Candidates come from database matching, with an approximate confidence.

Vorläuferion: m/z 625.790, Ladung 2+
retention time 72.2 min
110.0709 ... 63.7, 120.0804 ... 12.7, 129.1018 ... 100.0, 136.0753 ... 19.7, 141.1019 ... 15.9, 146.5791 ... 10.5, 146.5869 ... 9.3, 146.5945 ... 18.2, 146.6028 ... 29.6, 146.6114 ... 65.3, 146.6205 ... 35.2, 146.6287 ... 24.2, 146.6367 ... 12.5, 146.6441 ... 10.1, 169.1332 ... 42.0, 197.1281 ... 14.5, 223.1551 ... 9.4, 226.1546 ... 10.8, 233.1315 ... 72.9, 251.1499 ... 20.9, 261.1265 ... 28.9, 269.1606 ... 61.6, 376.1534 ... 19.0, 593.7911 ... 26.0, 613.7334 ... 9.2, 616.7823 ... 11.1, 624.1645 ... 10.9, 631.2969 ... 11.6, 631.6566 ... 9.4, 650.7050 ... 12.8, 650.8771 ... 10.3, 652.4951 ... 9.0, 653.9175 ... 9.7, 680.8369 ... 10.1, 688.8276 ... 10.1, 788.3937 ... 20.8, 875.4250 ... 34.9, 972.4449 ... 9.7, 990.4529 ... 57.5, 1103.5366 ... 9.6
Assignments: 269.16 y2, 788.39 y7, 875.43 y8, 990.45 y9, 1103.54 y10, 261.13 b2, 376.15 b3, 251.15 y2-H2O, 972.44 y9-H2O, 197.13 b2-CH4SO, 233.13 a2, 593.79 precursor-CH4SO^2, 616.78 precursor-H2O^2, 110.07 Imm-H, 136.08 Imm-Y
First choice: M(ox)LDSGADYLHL
Reliability: confident, 99%
Mods: oxidation on M1 | Elemental formula: C54H83N13O19S | Intensity explained: 48% | Cleavages seen: 5 of 10 | Measured neutral mass: 1249.565 Da | Order not fixed by the main ion series: G5-L9, H10-L11

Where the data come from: Source organism: Homo sapiens. Conditions of this sample: run type: fraction series; strain: SK-N-MC expressing HLA-A*02:01; material: cells; health: Ewing sarcoma; treatment: interferon gamma; dose: 100 IU/mL; time: 24 h; extract: HLA class I peptides (bb7.2 immunoprecipitation); fraction: 6. Data were acquired on peptides that had not been treated with a protease. The instrument was Orbitrap Fusion, and the fragmentation method was HCD.